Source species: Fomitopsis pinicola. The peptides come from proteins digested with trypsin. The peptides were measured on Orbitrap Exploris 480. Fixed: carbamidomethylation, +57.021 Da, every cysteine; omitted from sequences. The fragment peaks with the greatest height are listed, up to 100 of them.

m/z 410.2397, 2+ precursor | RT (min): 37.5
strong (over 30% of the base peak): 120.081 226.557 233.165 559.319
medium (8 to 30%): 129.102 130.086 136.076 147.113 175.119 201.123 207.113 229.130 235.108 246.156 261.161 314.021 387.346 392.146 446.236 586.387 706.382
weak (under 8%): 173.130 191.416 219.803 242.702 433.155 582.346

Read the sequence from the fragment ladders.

Charge 2+ and m/z 410.2397 put the neutral mass of the precursor at 818.465 Da.

The y-ion series, read from the C-terminus, with a start of 19.018 (water plus a proton):
y1 175.119: +156.101 = R
y2 246.156: +71.037 = A
y4 446.236: +200.080 = a mass that would fit A + E
y5 559.319: +113.083 = L/I
y6 706.382: +147.063 = F
Last y -> MH+ (whole peptide): 113.09 = L/I

These singly charged ions give only part of the sequence: LFL<gap 200.080>AR. Each L may be isoleucine.

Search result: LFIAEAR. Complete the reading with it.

The gap of 200.080 is AE, calculated 200.080.
Peptide mass: 818.465 Da (calculated).

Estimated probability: 0.98
Annotated peaks: 559.319 [y5]; 120.081 [immonium F]; 233.165 [a2]; 446.236 [y4]; 246.156 [y2]; 175.119 [y1]; 706.382 [y6]; 261.161 [b2]; 229.130 [y2-NH3]